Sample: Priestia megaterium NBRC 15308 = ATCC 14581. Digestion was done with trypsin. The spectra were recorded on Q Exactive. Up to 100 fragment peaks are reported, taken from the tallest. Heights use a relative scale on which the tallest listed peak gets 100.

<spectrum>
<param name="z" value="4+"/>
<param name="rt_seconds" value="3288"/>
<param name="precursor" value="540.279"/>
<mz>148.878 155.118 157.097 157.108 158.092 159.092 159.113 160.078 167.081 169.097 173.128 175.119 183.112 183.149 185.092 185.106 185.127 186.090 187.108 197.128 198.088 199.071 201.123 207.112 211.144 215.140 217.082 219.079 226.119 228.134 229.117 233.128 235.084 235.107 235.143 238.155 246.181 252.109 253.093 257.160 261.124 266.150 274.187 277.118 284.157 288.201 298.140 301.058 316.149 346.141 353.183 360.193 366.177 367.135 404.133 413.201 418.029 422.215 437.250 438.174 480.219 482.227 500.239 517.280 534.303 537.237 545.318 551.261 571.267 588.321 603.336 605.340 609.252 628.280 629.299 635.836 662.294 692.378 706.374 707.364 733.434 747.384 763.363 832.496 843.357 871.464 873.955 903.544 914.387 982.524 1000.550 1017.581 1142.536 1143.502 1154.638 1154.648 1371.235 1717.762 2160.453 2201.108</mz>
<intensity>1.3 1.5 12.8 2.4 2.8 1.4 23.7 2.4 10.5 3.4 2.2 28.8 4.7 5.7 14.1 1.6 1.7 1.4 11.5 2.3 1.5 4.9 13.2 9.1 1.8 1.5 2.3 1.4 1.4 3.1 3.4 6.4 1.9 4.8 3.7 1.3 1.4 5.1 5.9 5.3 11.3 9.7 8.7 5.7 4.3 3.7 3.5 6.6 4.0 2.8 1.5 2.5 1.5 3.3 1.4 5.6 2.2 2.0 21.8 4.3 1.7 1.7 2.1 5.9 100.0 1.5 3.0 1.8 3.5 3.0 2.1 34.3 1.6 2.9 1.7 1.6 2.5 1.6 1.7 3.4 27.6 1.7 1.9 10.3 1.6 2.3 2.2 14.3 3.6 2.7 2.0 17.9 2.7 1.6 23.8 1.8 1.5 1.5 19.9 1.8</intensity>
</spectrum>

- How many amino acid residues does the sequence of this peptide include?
  19 amino acid residues.

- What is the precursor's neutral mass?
  Take the m/z, subtract 1.00728, multiply what remains by 4, and you get 2157.087 Da.

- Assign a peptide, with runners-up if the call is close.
  * PSVESFELDHNAVKAPYVR (very high)

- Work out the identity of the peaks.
  y1 +R = 175.119; y2 +V = 274.187; y3 +Y = 437.250; y4 +P = 534.303; y5 +A = 605.340; y6 +K = 733.434; y7 +V = 832.496; y8 +A = 903.544; y9 +N = 1017.581; y10 +H = 1154.638; b2 +PS = 185.092; b3 +V = 284.157; b4 +E = 413.201; b5 +S = 500.239; b10^2 = 571.267; b11^2 +N = 628.280; y1-18 = 157.108; y1-17 = 158.092; y2-17 = 257.160; y4-17 = 517.280; y5-17 = 588.321; y9-17 = 1000.550; b2-18 = 167.081; b3-18 = 266.150; b5-18 = 482.227; b6-18 = 629.299; a2 = 157.097; internal SV-28 = 159.113; internal AP = 169.097; internal SV = 187.108; internal ES-18 = 199.071; internal VE-28 = 201.123; internal SF-28 = 207.112; internal ES = 217.082; internal VE = 229.117; internal PY-28 = 233.128; internal SF = 235.107; internal HN = 252.109; internal DH = 253.093; internal PY = 261.124; internal FE = 277.118; internal SVE-18 = 298.140; internal SVE = 316.149; internal PYV = 360.193; internal LDH = 366.177; internal DHN = 367.135; internal HNAV = 422.215; internal DHNA = 438.174; internal LDHN = 480.219

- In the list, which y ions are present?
  y1, y2, y3, y4, y5, y6, y7, y8, y9 and y10.

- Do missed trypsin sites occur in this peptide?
  Yes; the enzyme missed 1, after K14.

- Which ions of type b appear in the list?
  b2, b3, b4, b5, b10 and b11.